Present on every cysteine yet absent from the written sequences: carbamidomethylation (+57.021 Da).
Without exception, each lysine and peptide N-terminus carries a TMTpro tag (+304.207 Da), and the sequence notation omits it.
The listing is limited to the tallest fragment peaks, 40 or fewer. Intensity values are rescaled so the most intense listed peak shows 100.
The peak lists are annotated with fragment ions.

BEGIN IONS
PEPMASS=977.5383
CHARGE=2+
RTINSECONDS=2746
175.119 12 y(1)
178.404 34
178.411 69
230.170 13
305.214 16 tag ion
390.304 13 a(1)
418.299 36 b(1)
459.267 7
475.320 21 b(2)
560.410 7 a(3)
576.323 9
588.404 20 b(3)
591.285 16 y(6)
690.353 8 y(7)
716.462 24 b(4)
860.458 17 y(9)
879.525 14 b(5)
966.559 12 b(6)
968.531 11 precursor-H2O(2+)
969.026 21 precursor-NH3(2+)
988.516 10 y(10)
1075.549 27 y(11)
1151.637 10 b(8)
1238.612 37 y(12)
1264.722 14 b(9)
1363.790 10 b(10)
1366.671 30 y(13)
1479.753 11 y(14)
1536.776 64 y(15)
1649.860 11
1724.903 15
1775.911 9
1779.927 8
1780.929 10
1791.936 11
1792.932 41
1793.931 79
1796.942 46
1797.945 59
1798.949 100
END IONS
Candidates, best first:
- LGLQYSQGLVSGSNAR (99%)
Formula: C78[13C]7H141N23[15N]2O27
Precursor error: +0.8 ppm
Share of listed intensity explained: 47%
Backbone bonds with an ion: 11 of 15
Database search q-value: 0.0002
Organism: Homo sapiens
Neutral mass: 1953.062 Da

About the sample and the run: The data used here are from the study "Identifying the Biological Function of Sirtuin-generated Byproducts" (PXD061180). The sample under study is from Homo sapiens. Experimental condition: strain: HCT116; material: cell lysate; extract: soluble fraction after 48-58 °C heat gradient; multiplexed treatments: water control, O-acetyl-ADP-ribose, ADP-ribose, nicotinamide, NAD, AMP (1 mM each). The digesting enzyme was trypsin. Fragment spectra were generated by HCD and measured on Orbitrap Fusion Lumos.